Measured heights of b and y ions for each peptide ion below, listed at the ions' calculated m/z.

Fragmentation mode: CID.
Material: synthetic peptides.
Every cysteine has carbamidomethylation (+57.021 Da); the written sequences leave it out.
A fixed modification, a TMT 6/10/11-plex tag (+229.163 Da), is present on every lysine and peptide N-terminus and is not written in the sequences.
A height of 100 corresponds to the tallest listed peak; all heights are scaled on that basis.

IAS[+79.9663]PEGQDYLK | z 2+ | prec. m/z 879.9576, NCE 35
1178.625 = 100% (y(8)); 652.423 = 40% (y(3)); 952.530 = 23% (y(6))
1107.492 = 17% (b(8)); 376.276 = 14% (y(1)); 343.254 = 13% (b(1))
807.385 = 13% (b(5)); 414.291 = 10% (b(2)); 767.450 = 7% (y(4))
1416.661 = 7% (y(10)); 1383.640 = 6% (b(10)); 489.360 = 5% (y(2))
895.509 = 3% (y(5)); 992.465 = 3% (b(7)); 1270.555 = 3% (b(9))
581.290 = 2% (b(3)); 673.316 = 2% (y(9)^2); 864.407 = 2% (b(6))
1081.573 = 2% (y(7)); 1345.624 = 2% (y(9))

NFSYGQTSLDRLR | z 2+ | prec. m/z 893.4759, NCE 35
1342.648 = 100% (b(10)); 444.304 = 64% (y(3)); 806.420 = 52% (b(12)^2)
1611.833 = 24% (b(12)); 741.377 = 20% (b(4)); 1027.505 = 16% (b(7))
288.203 = 12% (y(2)); 721.873 = 12% (y(12)^2); 798.398 = 12% (b(5))
926.457 = 12% (b(6)); 1442.739 = 12% (y(12)); 344.213 = 8% (b(1))
491.282 = 8% (b(2)); 578.314 = 8% (b(3)); 648.339 = 8% (y(11)^2)
749.878 = 8% (b(11)^2); 759.447 = 8% (y(6)); 1045.575 = 8% (y(9))
1114.537 = 8% (b(8)); 1227.621 = 8% (b(9)); 1295.670 = 8% (y(11))
430.751 = 4% (y(7)^2); 559.331 = 4% (y(4)); 1498.749 = 4% (b(11))

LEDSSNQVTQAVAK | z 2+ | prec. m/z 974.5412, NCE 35
587.324 = 100% (b(3)); 1361.759 = 68% (y(11)); 846.525 = 48% (y(6))
447.313 = 46% (y(2)); 1102.558 = 36% (b(8)); 1003.489 = 31% (b(7))
1501.770 = 29% (b(12)); 376.276 = 25% (y(1)); 617.418 = 25% (y(4))
546.381 = 21% (y(3)); 1402.701 = 21% (b(11)); 472.297 = 20% (b(2))
945.593 = 19% (y(7)); 1572.807 = 19% (b(13)); 875.431 = 15% (b(6))
1331.664 = 15% (b(10)); 745.477 = 14% (y(5)); 1476.786 = 12% (y(12))
1203.605 = 11% (b(9)); 674.356 = 10% (b(4)); 343.254 = 9% (b(1))
761.388 = 9% (b(5)); 1073.652 = 9% (y(8)); 1187.695 = 9% (y(9))
1274.727 = 9% (y(10)); 1605.828 = 9% (y(13)); 473.300 = 4% (y(7)^2)
594.351 = 2% (y(9)^2)

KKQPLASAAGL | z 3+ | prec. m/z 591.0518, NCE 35
792.016 = 100% (b(9)^2); 756.497 = 84% (b(8)^2); 820.527 = 73% (b(10)^2)
720.979 = 36% (b(7)^2); 536.876 = 27% (b(3)^2); 677.463 = 20% (b(6)^2)
641.944 = 11% (b(5)^2); 189.123 = 4% (y(2)); 260.160 = 4% (y(3))
472.847 = 4% (b(2)^2); 489.267 = 4% (y(6)); 699.404 = 4% (y(8))

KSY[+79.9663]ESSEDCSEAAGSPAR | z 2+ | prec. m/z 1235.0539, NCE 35
1005.442 = 100% (y(10)); 1464.666 = 67% (b(8)); 1120.469 = 26% (y(11))
587.428 = 18% (b(1)); 629.337 = 15% (y(7)); 1046.532 = 15% (b(4))
1147.998 = 15% (b(17)^2); 1423.575 = 14% (y(14)); 1349.639 = 12% (b(7))
1882.680 = 9% (y(17)); 487.262 = 8% (y(5)); 758.379 = 7% (y(8))
845.411 = 7% (y(9)); 1336.543 = 7% (y(13)); 558.299 = 5% (y(6))
1552.618 = 5% (y(15)); 430.241 = 4% (y(4)); 1249.511 = 4% (y(12))
1795.648 = 4% (y(16)); 674.460 = 3% (b(2)); 917.490 = 3% (b(3))
920.889 = 3% (b(11)^2); 991.926 = 3% (b(13)^2); 1133.564 = 3% (b(5))
1840.771 = 3% (b(11)); 1911.808 = 3% (b(12)); 1982.845 = 3% (b(13))
712.291 = 2% (y(14)^2); 776.813 = 2% (y(15)^2); 812.852 = 2% (b(9)^2)
856.368 = 2% (b(10)^2); 898.327 = 2% (y(16)^2); 1020.437 = 2% (b(14)^2)
1220.596 = 2% (b(6)); 941.844 = 1% (y(17)^2); 1112.479 = 1% (b(16)^2)

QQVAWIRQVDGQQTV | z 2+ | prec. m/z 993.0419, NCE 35
727.409 = 100% (b(10)^2); 883.979 = 20% (b(13)^2); 934.502 = 14% (b(14)^2)
656.393 = 10% (b(4)); 1453.811 = 9% (b(10)); 842.472 = 8% (b(5))
486.287 = 7% (b(2)); 585.356 = 7% (b(3)); 955.556 = 7% (b(6))
1400.728 = 7% (y(12)); 819.949 = 6% (b(12)^2); 1030.528 = 5% (y(9))
1329.691 = 5% (y(11)); 1143.612 = 4% (y(10)); 358.229 = 3% (b(1))
669.896 = 3% (b(9)^2); 1338.784 = 3% (b(9)); 556.332 = 2% (b(7)^2)
620.362 = 2% (b(8)^2); 1111.657 = 2% (b(7)); 1499.797 = 2% (y(13))
1627.855 = 2% (y(14)); 1638.891 = 2% (b(12)); 755.920 = 1% (b(11)^2)
814.431 = 1% (y(14)^2); 874.427 = 1% (y(8))

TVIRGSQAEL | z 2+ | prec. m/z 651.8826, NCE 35
586.335 = 100% (b(9)^2); 521.814 = 15% (b(8)^2); 486.295 = 10% (b(7)^2)
972.547 = 9% (y(9)); 543.370 = 8% (b(3)); 430.286 = 7% (b(2))
873.479 = 5% (y(8)); 331.218 = 4% (b(1)); 760.395 = 4% (y(7))
699.471 = 3% (b(4)); 971.584 = 3% (b(7)); 422.266 = 2% (b(6)^2)
1042.621 = 2% (b(8)); 378.750 = 1% (b(5)^2); 604.294 = 1% (y(6))
756.493 = 1% (b(5)); 843.525 = 1% (b(6)); 1171.663 = 1% (b(9))

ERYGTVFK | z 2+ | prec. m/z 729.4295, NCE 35
550.327 = 100% (y(7)^2); 943.545 = 37% (y(6)); 376.276 = 28% (y(1))
1082.583 = 28% (b(7)); 523.344 = 23% (y(2)); 515.314 = 18% (b(2))
622.413 = 15% (y(3)); 780.482 = 15% (y(5)); 541.795 = 11% (b(7)^2)
935.515 = 9% (b(6)); 359.213 = 8% (b(1)); 1099.646 = 8% (y(7))
678.377 = 7% (b(3)); 723.460 = 5% (y(4)); 735.399 = 3% (b(4))
836.446 = 3% (b(5)); 468.261 = 2% (b(6)^2); 472.276 = 1% (y(6)^2)

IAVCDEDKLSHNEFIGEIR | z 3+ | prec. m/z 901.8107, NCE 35
1032.487 = 100% (b(7)); 1181.089 = 100% (y(18)^2); 1208.615 = 100% (b(17)^2)
836.473 = 88% (y(12)^2); 788.417 = 75% (b(5)); 958.507 = 75% (y(14)^2)
1265.157 = 62% (b(18)^2); 343.254 = 50% (b(1)); 751.918 = 50% (b(9)^2)
1115.583 = 50% (b(15)^2); 1201.596 = 50% (y(10)); 657.844 = 38% (y(11)^2)
288.203 = 25% (y(2)); 414.291 = 25% (b(2)); 474.267 = 25% (y(4))
673.390 = 25% (b(4)); 695.376 = 25% (b(8)^2); 734.420 = 25% (y(6))
863.964 = 25% (b(11)^2); 977.505 = 25% (y(8)); 985.506 = 25% (b(13)^2)
1059.041 = 25% (b(14)^2); 1114.564 = 25% (y(9)); 1144.093 = 25% (b(16)^2)
1145.570 = 25% (y(17)^2); 1314.680 = 25% (y(11)); 513.360 = 12% (b(3))
587.351 = 12% (y(5)); 917.460 = 12% (b(6)); 1096.036 = 12% (y(16)^2)

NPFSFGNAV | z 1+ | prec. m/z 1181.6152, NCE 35
1064.536 = 100% (b(8)); 993.499 = 74% (b(7)); 838.409 = 53% (y(8))
822.435 = 41% (b(5)); 675.366 = 36% (b(4)); 588.334 = 28% (b(3))
879.456 = 25% (b(6)); 344.213 = 11% (b(1)); 441.266 = 5% (b(2))
594.288 = 2% (y(6)); 507.256 = 1% (y(5))

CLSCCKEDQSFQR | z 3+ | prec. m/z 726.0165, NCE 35
756.357 = 100% (b(8)^2); 665.337 = 46% (y(5)); 1001.465 = 17% (b(12)^2)
698.843 = 16% (b(7)^2); 863.902 = 14% (b(10)^2); 893.924 = 12% (y(12)^2)
820.386 = 11% (b(9)^2); 634.322 = 9% (b(6)^2); 937.436 = 9% (b(11)^2)
837.382 = 8% (y(11)^2); 780.363 = 6% (y(6)); 390.201 = 5% (b(1))
503.285 = 5% (b(2)); 537.278 = 3% (y(4)); 590.317 = 3% (b(3))
713.851 = 3% (y(9)^2); 793.866 = 3% (y(10)^2); 633.836 = 2% (y(8)^2)
750.348 = 2% (b(4)); 909.406 = 2% (y(7)); 910.378 = 2% (b(5))
450.246 = 1% (y(3))

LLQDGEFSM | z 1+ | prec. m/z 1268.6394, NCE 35
699.424 = 100% (b(4)); 885.488 = 65% (b(6)); 1032.556 = 56% (b(7))
1119.588 = 39% (b(8)); 584.397 = 17% (b(3)); 456.338 = 12% (b(2))
756.445 = 9% (b(5)); 926.392 = 4% (y(8))

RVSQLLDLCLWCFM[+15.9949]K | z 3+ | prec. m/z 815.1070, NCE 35
521.316 = 100% (b(7)^2); 714.416 = 62% (b(10)^2); 657.874 = 39% (b(9)^2)
887.471 = 38% (b(12)^2); 830.410 = 27% (y(4)); 1016.490 = 25% (y(5))
670.380 = 23% (y(3)); 376.276 = 14% (y(1)); 577.858 = 14% (b(8)^2)
700.430 = 12% (b(4)); 961.005 = 12% (b(13)^2); 1034.523 = 12% (b(14)^2)
1041.625 = 12% (b(7)); 523.311 = 11% (y(2)); 1402.688 = 11% (y(8))
1427.824 = 11% (b(10)); 1129.574 = 9% (y(6)); 463.803 = 5% (b(6)^2)
701.848 = 5% (y(8)^2); 926.598 = 5% (b(6)); 1154.709 = 5% (b(8))
1289.604 = 5% (y(7)); 407.261 = 4% (b(5)^2); 415.709 = 4% (y(4)^2)
485.340 = 4% (b(2)); 508.748 = 4% (y(5)^2); 1314.740 = 4% (b(9))
1613.903 = 4% (b(11)); 350.719 = 2% (b(4)^2); 759.361 = 2% (y(9)^2)
807.455 = 2% (b(11)^2)